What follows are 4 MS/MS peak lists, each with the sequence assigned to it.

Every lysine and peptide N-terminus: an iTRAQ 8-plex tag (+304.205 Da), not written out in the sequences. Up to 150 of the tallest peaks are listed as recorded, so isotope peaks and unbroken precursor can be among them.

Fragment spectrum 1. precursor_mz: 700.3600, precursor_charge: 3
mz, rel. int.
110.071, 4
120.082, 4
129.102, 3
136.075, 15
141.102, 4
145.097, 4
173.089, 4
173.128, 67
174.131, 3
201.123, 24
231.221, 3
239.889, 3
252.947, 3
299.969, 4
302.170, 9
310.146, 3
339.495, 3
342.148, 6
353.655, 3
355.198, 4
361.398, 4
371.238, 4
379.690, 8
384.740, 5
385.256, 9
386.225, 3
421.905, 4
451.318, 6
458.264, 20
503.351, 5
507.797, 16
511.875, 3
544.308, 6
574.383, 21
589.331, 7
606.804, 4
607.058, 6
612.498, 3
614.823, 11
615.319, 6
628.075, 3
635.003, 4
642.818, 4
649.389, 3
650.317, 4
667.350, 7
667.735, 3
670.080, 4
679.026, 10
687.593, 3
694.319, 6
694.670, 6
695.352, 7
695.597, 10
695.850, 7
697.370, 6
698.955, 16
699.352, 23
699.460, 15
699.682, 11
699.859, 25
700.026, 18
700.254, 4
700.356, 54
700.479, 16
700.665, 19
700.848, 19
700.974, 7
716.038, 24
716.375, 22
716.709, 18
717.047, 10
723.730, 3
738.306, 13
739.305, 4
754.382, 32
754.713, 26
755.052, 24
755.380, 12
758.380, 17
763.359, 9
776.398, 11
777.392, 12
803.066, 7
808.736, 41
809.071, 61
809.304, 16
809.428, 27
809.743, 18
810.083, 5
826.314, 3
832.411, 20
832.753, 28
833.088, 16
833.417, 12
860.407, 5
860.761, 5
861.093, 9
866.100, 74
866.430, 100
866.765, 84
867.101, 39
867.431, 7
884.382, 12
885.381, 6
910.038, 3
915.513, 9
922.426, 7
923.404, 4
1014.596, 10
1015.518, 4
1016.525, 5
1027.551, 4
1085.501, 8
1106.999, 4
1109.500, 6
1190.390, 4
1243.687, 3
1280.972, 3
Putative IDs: {"VVAPPM[Oxidation]VYIAGEEM[Oxidation]TR": 0.90}
Interpreted peaks: b3 = 574.383, Y immonium = 136.075, y6 = 738.306, b7 = 1014.596, b6 = 915.513, y13^2 = 763.359, y9 = 1085.501, y8 = 922.426, b2 = 503.351, y6 isotope = 739.305

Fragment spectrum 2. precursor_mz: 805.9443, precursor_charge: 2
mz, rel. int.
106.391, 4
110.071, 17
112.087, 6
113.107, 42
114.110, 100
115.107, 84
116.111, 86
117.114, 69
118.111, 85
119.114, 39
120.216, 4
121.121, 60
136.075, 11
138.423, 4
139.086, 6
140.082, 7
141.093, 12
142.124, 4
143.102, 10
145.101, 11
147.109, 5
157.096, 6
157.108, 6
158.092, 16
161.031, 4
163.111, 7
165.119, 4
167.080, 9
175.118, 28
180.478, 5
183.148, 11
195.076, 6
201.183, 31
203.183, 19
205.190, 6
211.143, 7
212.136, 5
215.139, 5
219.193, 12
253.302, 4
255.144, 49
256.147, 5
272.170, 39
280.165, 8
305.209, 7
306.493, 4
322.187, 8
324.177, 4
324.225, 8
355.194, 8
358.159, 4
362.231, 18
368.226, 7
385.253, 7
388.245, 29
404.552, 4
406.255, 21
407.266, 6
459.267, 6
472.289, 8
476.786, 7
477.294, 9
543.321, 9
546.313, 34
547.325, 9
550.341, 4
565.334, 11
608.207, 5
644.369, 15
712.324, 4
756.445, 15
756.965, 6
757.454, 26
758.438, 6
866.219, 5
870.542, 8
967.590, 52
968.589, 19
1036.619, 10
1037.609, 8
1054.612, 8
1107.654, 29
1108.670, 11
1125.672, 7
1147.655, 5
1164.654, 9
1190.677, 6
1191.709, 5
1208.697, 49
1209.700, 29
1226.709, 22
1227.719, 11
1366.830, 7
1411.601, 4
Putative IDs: {"TAS[Phospho]PILTASLPR": 0.99}
Interpreted peaks: tag reporter = 114.110, tag reporter = 116.111, tag reporter = 118.111, tag reporter = 115.107, tag reporter = 117.114, tag reporter = 121.121, y9 = 967.590, y2-NH3 = 255.144, tag reporter = 113.107, tag reporter = 119.114, y2 = 272.170, b3-H3PO4 = 546.313, y11-H3PO4 = 1107.654, y1 = 175.118, y7 = 757.454, b1 = 406.255, y9 isotope = 968.589, y1-NH3 = 158.092, y6 = 644.369, b5-H3PO4 = 756.445, int. PI-CO = 183.148, y10-H3PO4 = 1036.619, y5 = 543.321, b2 = 477.294, y8 = 870.542, y4 = 472.289, int. PIL = 324.225, y3-NH3 = 368.226, whole tag = 305.209, int. PI = 211.143, y3 = 385.253, y1-H2O = 157.108, R-NH3 immonium = 112.087, y2-NH3 isotope = 256.147, int. LT = 215.139

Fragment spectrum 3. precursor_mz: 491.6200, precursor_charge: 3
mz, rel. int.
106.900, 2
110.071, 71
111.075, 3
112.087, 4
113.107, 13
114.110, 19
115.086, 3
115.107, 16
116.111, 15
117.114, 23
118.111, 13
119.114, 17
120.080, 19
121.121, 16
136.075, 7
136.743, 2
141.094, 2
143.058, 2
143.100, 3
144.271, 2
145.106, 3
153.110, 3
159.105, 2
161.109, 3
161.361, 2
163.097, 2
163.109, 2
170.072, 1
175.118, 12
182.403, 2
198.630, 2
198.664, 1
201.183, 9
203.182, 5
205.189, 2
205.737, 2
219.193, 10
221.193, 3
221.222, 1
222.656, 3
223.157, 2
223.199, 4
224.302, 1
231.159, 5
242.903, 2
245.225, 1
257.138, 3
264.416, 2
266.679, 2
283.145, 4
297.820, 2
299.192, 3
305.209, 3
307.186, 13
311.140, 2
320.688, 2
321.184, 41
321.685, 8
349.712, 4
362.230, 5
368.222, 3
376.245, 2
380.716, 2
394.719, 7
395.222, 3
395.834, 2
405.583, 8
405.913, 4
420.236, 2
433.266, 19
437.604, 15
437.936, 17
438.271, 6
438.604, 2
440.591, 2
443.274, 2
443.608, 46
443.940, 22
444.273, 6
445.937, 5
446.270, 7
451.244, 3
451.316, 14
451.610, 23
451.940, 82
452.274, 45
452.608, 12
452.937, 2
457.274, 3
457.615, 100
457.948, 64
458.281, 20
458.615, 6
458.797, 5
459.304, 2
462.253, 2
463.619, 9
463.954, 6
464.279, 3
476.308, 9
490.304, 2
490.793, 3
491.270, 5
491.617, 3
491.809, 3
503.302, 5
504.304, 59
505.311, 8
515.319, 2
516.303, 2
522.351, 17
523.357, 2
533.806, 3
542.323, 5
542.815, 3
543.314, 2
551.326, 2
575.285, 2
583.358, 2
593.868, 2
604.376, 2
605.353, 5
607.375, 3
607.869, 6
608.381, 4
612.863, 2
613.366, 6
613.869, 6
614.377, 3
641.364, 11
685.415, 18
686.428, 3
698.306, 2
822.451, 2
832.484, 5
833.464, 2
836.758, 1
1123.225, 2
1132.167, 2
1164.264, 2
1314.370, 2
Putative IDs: {"GAAHFYAK": 0.99}
Interpreted peaks: H immonium = 110.071, b3 = 504.304, b4^2 = 321.184, tag reporter = 117.114, b2 = 433.266, tag reporter = 114.110, y3 = 685.415, y2 = 522.351, tag reporter = 119.114, tag reporter = 115.107, tag reporter = 121.121, tag reporter = 116.111, y1 = 451.316, tag reporter = 113.107, tag reporter = 118.111, b4 = 641.364, a3 = 476.308, b4^2 isotope = 321.685, b3 isotope = 505.311, b5^2 = 394.719, Y immonium = 136.075, a4 = 613.366, y4 = 832.484, b1 = 362.230, whole tag = 305.209, precursor^3 = 491.617, H immonium isotope = 111.075, b5^2 isotope = 395.222, y2 isotope = 523.357

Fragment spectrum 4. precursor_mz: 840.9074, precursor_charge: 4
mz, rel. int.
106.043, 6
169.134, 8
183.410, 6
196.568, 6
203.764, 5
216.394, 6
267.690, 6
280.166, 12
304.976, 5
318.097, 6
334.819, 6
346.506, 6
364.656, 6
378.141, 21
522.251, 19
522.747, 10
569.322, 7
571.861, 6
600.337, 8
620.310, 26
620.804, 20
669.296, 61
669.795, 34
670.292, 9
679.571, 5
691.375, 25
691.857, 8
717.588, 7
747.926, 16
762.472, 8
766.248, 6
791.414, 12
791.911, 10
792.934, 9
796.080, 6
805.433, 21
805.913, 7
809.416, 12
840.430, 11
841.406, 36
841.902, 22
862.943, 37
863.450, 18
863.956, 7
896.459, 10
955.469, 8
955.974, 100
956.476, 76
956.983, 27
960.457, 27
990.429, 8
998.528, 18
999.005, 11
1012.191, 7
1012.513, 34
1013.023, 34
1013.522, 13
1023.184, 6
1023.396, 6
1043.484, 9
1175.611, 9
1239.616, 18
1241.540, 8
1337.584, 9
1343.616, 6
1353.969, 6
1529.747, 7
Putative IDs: {"KAGSNADELDDEGIPVT[Phospho]PAVM[Oxidation]GNAER": 0.90}
Interpreted peaks: b13^2 = 955.974, b13^2 isotope = 956.476, y12^2 = 669.296, b11^2 = 862.943, b14^2 = 1012.513, y12^2 isotope = 669.795, b14^2 isotope = 1013.023, y9 = 960.457, b13^2 2nd isotope = 956.983, y12-H3PO4^2 = 620.310, b8^2 = 691.375, int. PVT[Phospho] = 378.141, b10^2 = 805.433, y10-H3PO4^2 = 522.251, b11^2 isotope = 863.450, y12-H3PO4 = 1239.616, b9^2 = 747.926, b14^2 2nd isotope = 1013.522, y12 = 1337.584, y12^2 2nd isotope = 670.292, y10-H3PO4 = 1043.484, y18^2 = 990.429, b11^2 2nd isotope = 863.956

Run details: The sample was prepared from Phaeodactylum tricornutum. Sample conditions: material: cells. Digestion was done with trypsin. Instrument used: LTQ Orbitrap Velos.